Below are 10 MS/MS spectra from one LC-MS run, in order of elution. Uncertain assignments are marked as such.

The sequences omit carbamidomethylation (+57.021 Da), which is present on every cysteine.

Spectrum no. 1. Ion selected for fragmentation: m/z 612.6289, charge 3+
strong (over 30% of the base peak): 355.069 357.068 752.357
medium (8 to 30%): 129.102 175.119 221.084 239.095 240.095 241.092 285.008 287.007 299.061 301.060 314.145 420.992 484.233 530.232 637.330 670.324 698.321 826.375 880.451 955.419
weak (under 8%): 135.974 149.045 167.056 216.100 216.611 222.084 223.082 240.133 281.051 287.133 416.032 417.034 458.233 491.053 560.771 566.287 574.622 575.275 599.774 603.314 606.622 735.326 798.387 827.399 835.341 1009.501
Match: DRSGGGPAQEKN[Deamidated]AYVER as its M+1 isotope (0.90)
Matched intensity: 34% | From protein: Small ribosomal subunit protein uS5 (rpsE, Q0RRQ4) | Residues whose order the peaks leave open: D1-G6, Y14-E16
Interpreted peaks: 175.119 [y1] | 566.287 [y4] | 637.330 [y5] | 752.357 [y6] | 880.451 [y7] | 1009.501 [y8] | 530.232 [b6] | 314.145 [b7^2+] | 698.321 [b8] | 826.375 [b9] | 955.419 [b10] | 599.774 [b12^2+] | 287.133 [y2-17] | 735.326 [y6-17] | 560.771 [y9-17^2+] | 670.324 [a8] | 798.387 [a9] | 606.622 [prec-17^3+]

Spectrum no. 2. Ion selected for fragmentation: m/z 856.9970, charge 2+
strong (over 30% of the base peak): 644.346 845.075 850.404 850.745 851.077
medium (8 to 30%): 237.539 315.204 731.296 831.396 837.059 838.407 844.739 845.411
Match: VYRPGALPRGAGAGRGR as its M+2 isotope (0.45); alternatively something else (0.55)
Interpreted peaks: 644.346 [b6]

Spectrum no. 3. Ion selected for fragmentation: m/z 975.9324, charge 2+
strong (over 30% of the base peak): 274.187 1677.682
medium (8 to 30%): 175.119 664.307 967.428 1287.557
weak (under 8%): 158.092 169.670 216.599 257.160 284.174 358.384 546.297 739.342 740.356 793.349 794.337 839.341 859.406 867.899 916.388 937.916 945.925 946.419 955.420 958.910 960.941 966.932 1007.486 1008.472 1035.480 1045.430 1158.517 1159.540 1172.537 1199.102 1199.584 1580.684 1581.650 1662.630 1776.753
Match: SEQEYRIEHDSMGDVR (0.99)
Matched intensity: 90% | From protein: Fumarate hydratase class II (fumC, Q0RCP9) | Termini: one end was not made by the enzyme | Residues whose order the peaks leave open: S1-E2, Q3-E4, Y5-R6, S11-D14
Interpreted peaks: 175.119 [y1] | 274.187 [y2] | 664.307 [y6] | 916.388 [y8] | 1045.430 [y9] | 1158.517 [y10] | 739.342 [y12^2+] | 867.899 [y14^2+] | 793.349 [b6] | 1035.480 [b8] | 1172.537 [b9] | 1287.557 [b10] | 1677.682 [b14] | 839.341 [b14^2+] | 1776.753 [b15] | 158.092 [y1-17] | 257.160 [y2-17] | 966.932 [prec-18^2+] | 967.428 [prec-17^2+]

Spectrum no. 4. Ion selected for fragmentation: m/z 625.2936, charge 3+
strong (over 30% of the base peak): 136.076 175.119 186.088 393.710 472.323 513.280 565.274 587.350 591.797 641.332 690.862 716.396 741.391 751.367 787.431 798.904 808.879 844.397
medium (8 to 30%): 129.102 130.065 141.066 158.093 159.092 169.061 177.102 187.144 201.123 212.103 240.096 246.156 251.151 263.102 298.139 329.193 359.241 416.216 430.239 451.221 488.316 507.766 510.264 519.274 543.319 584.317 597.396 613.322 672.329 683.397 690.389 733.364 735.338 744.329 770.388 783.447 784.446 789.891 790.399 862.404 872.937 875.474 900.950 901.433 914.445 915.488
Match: ANADGEREDGAAEDLLAR as its M+1 isotope (0.99)
Matched intensity: 34% | From protein: Uncharacterized protein (FRAAL6335, Q0RC69) | Residues whose order the peaks leave open: A1-N2, G5-D9, G10-A11
Interpreted peaks: 175.119 [y1] | 246.156 [y2] | 359.241 [y3] | 472.323 [y4] | 587.350 [y5] | 716.396 [y6] | 787.431 [y7] | 915.488 [y9] | 751.367 [y14^2+] | 808.879 [y15^2+] | 844.397 [y16^2+] | 186.088 [b2] | 169.061 [b2-17] | 240.096 [b3-17] | 158.093 [a2]

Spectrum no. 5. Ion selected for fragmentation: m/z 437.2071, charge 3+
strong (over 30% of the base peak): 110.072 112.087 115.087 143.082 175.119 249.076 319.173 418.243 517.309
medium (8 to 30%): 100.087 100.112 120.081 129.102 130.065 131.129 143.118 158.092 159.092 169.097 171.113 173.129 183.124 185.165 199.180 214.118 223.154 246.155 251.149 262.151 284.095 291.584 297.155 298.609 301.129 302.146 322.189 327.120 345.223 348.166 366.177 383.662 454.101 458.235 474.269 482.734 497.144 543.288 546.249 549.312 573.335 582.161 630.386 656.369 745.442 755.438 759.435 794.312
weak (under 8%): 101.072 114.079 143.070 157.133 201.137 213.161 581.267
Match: AAADAQVLVVGSR with an iron(III) ion in place of three protons (+52.911 Da) (unlocalised) (0.90)
From protein: Stress-inducible protein putative adenine nucleotide-binding domain (FRAAL4243, Q0RHY8)
Interpreted peaks: 175.119 [y1] | 262.151 [y2] | 319.173 [y3] | 418.243 [y4] | 517.309 [y5] | 143.082 [b2] | 214.118 [b3] | 158.092 [y1-17] | 302.146 [y3-17] | 115.087 [a2] | 101.072 [imm. Q] | 112.087 [imm. R-17]

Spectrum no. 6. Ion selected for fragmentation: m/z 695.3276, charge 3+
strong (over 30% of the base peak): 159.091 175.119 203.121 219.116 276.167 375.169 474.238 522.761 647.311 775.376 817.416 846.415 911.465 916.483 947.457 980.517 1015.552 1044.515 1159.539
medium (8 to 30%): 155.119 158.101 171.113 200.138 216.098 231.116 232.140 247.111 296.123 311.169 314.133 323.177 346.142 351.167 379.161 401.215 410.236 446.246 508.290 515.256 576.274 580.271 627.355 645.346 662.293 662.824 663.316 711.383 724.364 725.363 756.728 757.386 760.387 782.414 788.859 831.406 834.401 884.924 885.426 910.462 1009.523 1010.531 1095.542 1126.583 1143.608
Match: GAWTGRPFTYDGEHYAVR as its M+1 isotope (0.65); alternatively something else (0.35)
Interpreted peaks: 175.119 [y1] | 508.290 [y4] | 645.346 [y5] | 323.177 [y5^2+] | 831.406 [y7] | 834.401 [y14^2+] | 884.924 [y15^2+] | 159.091 [imm. W] | 885.426 [y15^2+ iso1]

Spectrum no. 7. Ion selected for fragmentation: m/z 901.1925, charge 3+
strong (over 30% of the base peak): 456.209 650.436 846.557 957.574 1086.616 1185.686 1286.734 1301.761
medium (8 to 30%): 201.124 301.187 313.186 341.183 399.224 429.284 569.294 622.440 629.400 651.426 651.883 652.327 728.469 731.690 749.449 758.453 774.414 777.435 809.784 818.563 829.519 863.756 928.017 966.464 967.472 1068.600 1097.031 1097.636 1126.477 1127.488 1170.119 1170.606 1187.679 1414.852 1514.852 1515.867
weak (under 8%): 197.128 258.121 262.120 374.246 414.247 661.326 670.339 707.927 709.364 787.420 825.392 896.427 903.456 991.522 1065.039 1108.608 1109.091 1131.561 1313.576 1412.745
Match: IGRLPIPVPSGVDITVEGATVTVKGPK as its M+1 isotope (0.99)
Matched intensity: 67% | From protein: Large ribosomal subunit protein uL6 (rplF, Q0RRQ6) | Residues whose order the peaks leave open: I1-R3, L4-I6, P9-V12, G18-A19, T22-V23, G25-K27
Interpreted peaks: 301.187 [y3] | 429.284 [y4] | 629.400 [y6] | 728.469 [y7] | 829.519 [y8] | 957.574 [y10] | 1086.616 [y11] | 1185.686 [y12] | 1286.734 [y13] | 1514.852 [y15] | 928.017 [y19^2+] | 1187.679 [y24^2+] | 650.436 [b6] | 374.246 [b7^2+] | 846.557 [b8] | 1301.761 [b13] | 1414.852 [b14] | 707.927 [b14^2+] | 758.453 [b15^2+] | 1068.600 [y11-18] | 749.449 [b15-18^2+] | 622.440 [a6] | 818.563 [a8] | 197.128 [int(PV)] | 201.124 [int(TV)] | 341.183 [int(VPSG)] | 456.209 [int(PSGVD)] | 569.294 [int(PSGVDI)] | 1515.867 [y15 iso1]

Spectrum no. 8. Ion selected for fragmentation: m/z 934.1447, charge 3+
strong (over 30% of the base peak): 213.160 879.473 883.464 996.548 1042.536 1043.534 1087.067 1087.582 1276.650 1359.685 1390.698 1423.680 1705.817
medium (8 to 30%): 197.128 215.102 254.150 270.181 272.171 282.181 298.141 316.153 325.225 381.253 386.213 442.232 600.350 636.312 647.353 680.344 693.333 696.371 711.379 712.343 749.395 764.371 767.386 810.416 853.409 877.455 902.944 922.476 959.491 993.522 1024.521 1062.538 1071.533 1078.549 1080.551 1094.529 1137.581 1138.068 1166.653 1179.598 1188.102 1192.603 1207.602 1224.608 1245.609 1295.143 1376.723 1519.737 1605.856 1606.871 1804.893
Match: VGPVFLAGDAAHLQPPFFGQGM[Oxidation]NSGIR as its M+1 isotope (0.30); alternatively something else (0.70)
Interpreted peaks: 693.333 [y6] | 1423.680 [y13] | 712.343 [y13^2+] | 254.150 [b3] | 1376.723 [b14] | 1359.685 [y13-64] | 680.344 [y13-64^2+]

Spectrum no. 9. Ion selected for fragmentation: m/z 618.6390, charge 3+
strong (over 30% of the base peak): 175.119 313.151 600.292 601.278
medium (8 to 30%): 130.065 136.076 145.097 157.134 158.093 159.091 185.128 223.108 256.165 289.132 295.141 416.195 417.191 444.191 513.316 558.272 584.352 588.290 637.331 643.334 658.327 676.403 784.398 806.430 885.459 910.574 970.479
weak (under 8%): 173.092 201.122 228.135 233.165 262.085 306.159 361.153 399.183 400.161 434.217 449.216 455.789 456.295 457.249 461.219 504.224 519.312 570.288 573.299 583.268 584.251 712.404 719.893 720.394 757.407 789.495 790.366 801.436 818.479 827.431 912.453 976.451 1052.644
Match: TCVIVDDMIDTAGTITK as its M+1 isotope (0.50); alternatively something else (0.50)
Interpreted peaks: 519.312 [y5] | 806.430 [y8] | 262.085 [b2] | 361.153 [b3] | 573.299 [b5]

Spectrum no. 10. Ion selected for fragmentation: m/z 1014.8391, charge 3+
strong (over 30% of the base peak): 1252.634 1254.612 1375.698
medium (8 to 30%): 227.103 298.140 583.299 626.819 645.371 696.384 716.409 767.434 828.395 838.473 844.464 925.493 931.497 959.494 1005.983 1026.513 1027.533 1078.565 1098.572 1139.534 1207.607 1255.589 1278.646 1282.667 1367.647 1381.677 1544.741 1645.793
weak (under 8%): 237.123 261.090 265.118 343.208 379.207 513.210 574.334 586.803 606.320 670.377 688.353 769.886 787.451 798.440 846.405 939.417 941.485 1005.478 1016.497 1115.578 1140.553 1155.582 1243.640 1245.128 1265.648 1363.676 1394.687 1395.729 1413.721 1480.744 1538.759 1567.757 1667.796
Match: LM[Oxidation]EGQGTIIGVGAMEYPAEFSGAAANTLAR as its M+1 isotope (0.90)
Matched intensity: 37% | From protein: 2-oxoglutarate dehydrogenase, E1 component (SucA) (sucA, Q0RD67) | Residues whose order the peaks leave open: L1-I8, G12-A13, N26-R30
Interpreted peaks: 574.334 [y5] | 645.371 [y6] | 716.409 [y7] | 787.451 [y8] | 844.464 [y9] | 931.497 [y10] | 1078.565 [y11] | 1207.607 [y12] | 1278.646 [y13] | 1375.698 [y14] | 688.353 [y14^2+] | 1538.759 [y15] | 769.886 [y15^2+] | 1667.796 [y16] | 846.405 [b8] | 959.494 [b9] | 1016.497 [b10] | 1115.578 [b11] | 1243.640 [b13] | 828.395 [b8-18] | 941.485 [b9-18] | 1155.582 [b12-17] | 298.140 [int(PAE)]

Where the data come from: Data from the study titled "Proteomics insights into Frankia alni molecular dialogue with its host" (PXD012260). This one is from Frankia alni ACN14a. Digestion protease: trypsin. The spectra were recorded on Q Exactive.